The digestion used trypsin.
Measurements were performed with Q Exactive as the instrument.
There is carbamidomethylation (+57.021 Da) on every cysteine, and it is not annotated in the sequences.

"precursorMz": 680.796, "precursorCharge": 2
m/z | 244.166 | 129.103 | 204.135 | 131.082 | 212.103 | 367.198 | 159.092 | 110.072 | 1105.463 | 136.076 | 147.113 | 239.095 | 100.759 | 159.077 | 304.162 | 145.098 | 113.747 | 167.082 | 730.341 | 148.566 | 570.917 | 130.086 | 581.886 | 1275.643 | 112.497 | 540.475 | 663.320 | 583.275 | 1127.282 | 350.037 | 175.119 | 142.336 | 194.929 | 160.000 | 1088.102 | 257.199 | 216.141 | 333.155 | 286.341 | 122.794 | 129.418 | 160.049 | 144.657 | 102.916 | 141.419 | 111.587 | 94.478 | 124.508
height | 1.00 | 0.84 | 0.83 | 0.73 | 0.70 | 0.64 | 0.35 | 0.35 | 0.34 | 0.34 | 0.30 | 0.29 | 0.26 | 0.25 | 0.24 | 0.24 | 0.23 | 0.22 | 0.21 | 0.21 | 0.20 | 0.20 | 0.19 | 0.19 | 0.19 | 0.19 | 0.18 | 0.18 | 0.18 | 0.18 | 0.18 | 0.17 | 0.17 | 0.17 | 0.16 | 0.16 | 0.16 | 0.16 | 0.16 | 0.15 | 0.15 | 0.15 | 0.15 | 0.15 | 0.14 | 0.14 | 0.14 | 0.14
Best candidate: SAPNNM(+15.99)FSEYGK
Conf.: 99%
PTMs: oxidation on M6
Molecular formula: C58H85N15O21S
Calculated monoisotopic mass: 1359.5765 Da
Cleavages seen: 7 of 11
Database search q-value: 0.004
Precursor neutral mass: 1359.577 Da
Residues whose order the peaks leave open: S1-A2, N4-M6, S8-E9
Peak identities: 129.103 is y1-H2O, 204.135 is y2, 131.082 is a2, 367.198 is y3, 1105.463 is y9, 136.076 is imm. Y, 147.113 is y1, 159.077 is b2, 730.341 is y6, 130.086 is y1-NH3, 583.275 is y5